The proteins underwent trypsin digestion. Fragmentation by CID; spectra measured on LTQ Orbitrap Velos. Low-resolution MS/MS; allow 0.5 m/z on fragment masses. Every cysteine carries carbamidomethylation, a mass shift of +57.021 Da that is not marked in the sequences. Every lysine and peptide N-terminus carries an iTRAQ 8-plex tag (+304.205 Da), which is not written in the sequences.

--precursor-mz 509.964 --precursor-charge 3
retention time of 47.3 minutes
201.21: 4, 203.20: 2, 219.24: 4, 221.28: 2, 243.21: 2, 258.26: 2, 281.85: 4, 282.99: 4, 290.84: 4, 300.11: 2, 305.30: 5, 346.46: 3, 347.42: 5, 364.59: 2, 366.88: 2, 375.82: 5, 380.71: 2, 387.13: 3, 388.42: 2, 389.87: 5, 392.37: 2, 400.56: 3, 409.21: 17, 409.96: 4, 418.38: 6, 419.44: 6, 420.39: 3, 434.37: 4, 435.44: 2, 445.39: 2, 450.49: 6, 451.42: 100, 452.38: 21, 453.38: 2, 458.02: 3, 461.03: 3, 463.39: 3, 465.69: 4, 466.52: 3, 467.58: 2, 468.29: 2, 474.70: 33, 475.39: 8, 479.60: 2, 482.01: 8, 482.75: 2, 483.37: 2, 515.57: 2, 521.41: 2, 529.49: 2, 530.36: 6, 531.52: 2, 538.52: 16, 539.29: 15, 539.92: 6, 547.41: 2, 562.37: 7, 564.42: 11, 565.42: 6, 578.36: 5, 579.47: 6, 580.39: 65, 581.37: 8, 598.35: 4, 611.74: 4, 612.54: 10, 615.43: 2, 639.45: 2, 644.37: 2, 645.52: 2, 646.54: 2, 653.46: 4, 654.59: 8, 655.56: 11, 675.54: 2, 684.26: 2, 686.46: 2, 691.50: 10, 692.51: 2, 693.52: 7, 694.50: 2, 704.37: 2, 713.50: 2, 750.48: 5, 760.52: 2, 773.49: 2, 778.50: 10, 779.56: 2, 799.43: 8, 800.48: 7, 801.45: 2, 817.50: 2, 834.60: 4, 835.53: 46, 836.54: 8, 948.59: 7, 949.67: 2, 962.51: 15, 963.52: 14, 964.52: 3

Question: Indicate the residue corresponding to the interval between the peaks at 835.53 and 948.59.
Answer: gap=113.06; residue=leucine or isoleucine (L/I); residue mass=113.08

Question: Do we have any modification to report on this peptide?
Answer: No, there is none to report.

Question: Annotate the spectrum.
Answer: 375.82 is y4++; 409.21 is b6-H2O++; 419.44 is y5++; 434.37 is y1-NH3; 451.42 is y1; 452.38 is y1 isotope; 463.39 is b2; 474.70 is b7++; 578.36 is b3; 580.39 is y2; 581.37 is y2 isotope; 691.50 is b4; 692.51 is b4 isotope; 693.52 is y3; 694.50 is y3 isotope; 760.52 is b5-H2O; 778.50 is b5; 779.56 is b5 isotope; 835.53 is b6; 836.54 is b6 isotope; 948.59 is b7; 949.67 is b7 isotope

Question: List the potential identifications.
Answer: {"SADLSGLEK": 0.99}

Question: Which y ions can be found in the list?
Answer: y1, y2, y3, y4 and y5.